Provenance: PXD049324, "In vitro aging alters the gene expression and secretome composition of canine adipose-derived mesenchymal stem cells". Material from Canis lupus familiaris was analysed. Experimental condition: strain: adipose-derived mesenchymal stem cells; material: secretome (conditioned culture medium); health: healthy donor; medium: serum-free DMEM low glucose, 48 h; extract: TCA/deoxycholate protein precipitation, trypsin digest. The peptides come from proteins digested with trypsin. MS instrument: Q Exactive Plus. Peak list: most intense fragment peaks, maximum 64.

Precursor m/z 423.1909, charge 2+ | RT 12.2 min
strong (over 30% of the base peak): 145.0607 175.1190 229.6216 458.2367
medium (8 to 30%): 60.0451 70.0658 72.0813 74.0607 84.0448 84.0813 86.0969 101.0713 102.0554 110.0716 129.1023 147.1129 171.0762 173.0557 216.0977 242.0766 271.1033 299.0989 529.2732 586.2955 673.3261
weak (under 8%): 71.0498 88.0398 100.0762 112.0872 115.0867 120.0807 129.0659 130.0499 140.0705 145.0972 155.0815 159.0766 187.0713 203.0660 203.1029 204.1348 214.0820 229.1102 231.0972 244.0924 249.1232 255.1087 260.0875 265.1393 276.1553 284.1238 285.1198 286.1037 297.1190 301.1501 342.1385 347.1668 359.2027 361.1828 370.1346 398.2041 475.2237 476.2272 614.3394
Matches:
1. GDSGAPGER	99%
Mods: none; Calculated mass: 844.3675 Da; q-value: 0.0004; Source protein: Collagen type III alpha 1 chain (COL3A1, A0A8C0MYN9); Organism: Canis lupus
Matched peaks:
60.0451 → S immonium
70.0658 → P immonium
84.0448 → E-H2O immonium
88.0398 → D immonium
101.0713 → int GA-CO
102.0554 → E immonium
112.0872 → R-NH3 immonium
129.0659 → int GA
145.0607 → a2
155.0815 → int PG
159.0766 → int GE-CO
173.0557 → b2
175.1190 → y1
187.0713 → int GE
203.0660 → int DS
216.0977 → int SGA
229.6216 → y4^2
242.0766 → b3-H2O
260.0875 → b3
265.1393 → y5^2
284.1238 → int PGE
299.0989 → b4-H2O
361.1828 → y3
370.1346 → b5-H2O
458.2367 → y4
529.2732 → y5
586.2955 → y6
673.3261 → y7